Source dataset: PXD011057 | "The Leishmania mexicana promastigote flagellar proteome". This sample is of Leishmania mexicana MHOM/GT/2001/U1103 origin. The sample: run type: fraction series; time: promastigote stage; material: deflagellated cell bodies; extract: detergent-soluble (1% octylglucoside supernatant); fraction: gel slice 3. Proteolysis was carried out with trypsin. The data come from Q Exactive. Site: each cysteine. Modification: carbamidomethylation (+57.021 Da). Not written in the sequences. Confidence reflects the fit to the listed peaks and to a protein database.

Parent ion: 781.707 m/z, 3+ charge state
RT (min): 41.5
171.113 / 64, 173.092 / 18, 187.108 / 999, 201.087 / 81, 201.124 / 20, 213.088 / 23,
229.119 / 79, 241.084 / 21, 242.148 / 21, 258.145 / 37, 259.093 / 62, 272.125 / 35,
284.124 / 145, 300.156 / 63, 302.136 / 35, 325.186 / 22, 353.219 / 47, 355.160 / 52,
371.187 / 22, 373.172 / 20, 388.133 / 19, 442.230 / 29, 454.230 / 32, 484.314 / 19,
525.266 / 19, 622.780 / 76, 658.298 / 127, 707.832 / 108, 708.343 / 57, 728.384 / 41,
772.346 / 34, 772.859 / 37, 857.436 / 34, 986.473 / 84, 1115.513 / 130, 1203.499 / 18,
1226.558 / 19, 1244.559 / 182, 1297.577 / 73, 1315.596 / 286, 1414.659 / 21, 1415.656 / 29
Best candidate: LGLSLDEEEEEAVEAAVAETAPA
Confidence: 0.99
Molecular formula: C99H159N23O42 | Calculated monoisotopic mass: 2342.1013 Da | Share of listed intensity explained: 80% | Backbone bonds with an ion: 11 of 22 | Protein's organism: Leishmania mexicana | Measured neutral mass: 2342.099 Da
Peaks accounted for: 171.113 b2; 173.092 int. TA; 187.108 y2; 201.087 int. EA; 201.124 int. LS; 229.119 int. LD; 241.084 int. EE-H2O; 242.148 int. AAV; 258.145 y3; 259.093 int. EE; 272.125 int. EAA; 284.124 int. AET-H2O; 300.156 int. EAV; 302.136 int. AET; 353.219 b4-H2O; 373.172 int. AETA; 388.133 int. EEE; 484.314 b5; 728.384 b7; 857.436 b8; 986.473 b9; 1115.513 b10; 1244.559 b11; 1297.577 b12-H2O; 1315.596 b12; 1414.659 b13; 1415.656 b13 isotope